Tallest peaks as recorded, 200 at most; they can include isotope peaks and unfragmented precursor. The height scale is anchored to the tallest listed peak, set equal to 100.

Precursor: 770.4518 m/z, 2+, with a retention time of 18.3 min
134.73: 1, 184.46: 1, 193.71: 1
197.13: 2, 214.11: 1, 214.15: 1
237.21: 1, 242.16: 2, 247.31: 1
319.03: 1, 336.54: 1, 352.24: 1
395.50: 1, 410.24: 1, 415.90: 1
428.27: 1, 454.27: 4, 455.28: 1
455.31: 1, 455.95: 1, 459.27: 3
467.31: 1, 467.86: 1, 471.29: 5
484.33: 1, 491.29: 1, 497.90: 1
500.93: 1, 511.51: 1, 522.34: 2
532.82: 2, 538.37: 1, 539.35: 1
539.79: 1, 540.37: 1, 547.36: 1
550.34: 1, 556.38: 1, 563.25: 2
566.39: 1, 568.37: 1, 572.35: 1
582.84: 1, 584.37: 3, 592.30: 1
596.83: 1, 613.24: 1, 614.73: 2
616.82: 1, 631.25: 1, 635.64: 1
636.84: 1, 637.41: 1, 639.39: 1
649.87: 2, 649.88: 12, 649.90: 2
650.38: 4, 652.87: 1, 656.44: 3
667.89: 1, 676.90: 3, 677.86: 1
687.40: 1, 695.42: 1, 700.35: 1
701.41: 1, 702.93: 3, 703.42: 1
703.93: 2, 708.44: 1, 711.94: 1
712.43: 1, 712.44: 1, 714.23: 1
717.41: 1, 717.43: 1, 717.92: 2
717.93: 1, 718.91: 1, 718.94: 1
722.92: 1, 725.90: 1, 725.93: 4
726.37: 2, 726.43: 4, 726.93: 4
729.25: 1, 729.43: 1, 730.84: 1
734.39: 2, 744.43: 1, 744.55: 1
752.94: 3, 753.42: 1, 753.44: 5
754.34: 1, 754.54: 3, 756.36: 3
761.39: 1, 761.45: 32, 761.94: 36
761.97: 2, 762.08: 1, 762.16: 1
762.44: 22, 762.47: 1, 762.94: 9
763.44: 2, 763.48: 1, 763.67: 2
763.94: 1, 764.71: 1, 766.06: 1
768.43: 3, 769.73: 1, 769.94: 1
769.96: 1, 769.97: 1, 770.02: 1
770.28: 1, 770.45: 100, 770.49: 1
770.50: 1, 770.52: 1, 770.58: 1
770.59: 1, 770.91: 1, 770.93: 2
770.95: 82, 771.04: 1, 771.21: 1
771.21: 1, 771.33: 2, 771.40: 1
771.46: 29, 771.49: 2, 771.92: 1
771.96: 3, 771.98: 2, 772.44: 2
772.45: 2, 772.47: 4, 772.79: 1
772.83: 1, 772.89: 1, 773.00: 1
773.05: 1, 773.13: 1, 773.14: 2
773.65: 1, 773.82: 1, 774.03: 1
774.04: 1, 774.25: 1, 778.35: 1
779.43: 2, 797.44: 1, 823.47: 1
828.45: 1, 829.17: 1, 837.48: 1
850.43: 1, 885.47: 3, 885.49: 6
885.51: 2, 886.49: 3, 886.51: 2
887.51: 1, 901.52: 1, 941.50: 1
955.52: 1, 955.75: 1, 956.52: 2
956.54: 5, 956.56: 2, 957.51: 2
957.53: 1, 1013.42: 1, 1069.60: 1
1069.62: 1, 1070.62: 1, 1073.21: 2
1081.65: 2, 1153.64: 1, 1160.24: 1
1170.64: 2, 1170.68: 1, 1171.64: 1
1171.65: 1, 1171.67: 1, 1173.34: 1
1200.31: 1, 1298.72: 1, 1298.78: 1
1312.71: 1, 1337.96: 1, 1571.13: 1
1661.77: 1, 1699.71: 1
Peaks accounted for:
* 459.27 = y4
* 572.35 = y5
* 885.49 = y8
* 956.52 = y9
* 1069.62 = y10
* 1170.64 = y11
* 1298.78 = y12
* 649.88 = y12++
* 471.29 = b4
* 584.37 = b5
* 712.43 = b7
* 1081.65 = b10
* 725.93 = b13++
* 1153.64 = y11-NH3
* 352.24 = b3-H2O
* 454.27 = b4-NH3
* 637.41 = b6-H2O
* 695.42 = b7-NH3
* 823.47 = b8-NH3
* 532.82 = b10-NH3++
* 667.89 = b12-NH3++
* 717.41 = b13-NH3++
* 214.15 = a2
* 761.45 = prec-H2O++
* 761.94 = prec-NH3++
* 770.45 = prec++
* 455.28 = b4-NH3 13C
* 650.38 = y12++ 13C
* 717.92 = b13-NH3++ 13C
* 726.43 = b13++ 13C
* 726.93 = b13++ 13C2
* 886.49 = y8 13C
* 1070.62 = y10 13C
* 1171.64 = y11 13C
Rank 1: QLKTLAGQQIRNVA (firm)
Formula: C66H118N22O20
Calculated mass: 1538.8893 Da
Mass error: -0.1 ppm
Intensity explained: 43%
Cleavages seen: 9 of 13
Protein: Aldehyde oxidase 3 (Aox3, G3X982)
Taxon: Mus musculus
Measured neutral mass: 1538.889 Da

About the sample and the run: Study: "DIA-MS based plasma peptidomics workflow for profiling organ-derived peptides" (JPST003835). Biological source: Mus musculus. Recorded for this sample: material: liver; extract: endogenous peptide extract. No protease was used to prepare these peptides. The instrument used was timsTOF HT.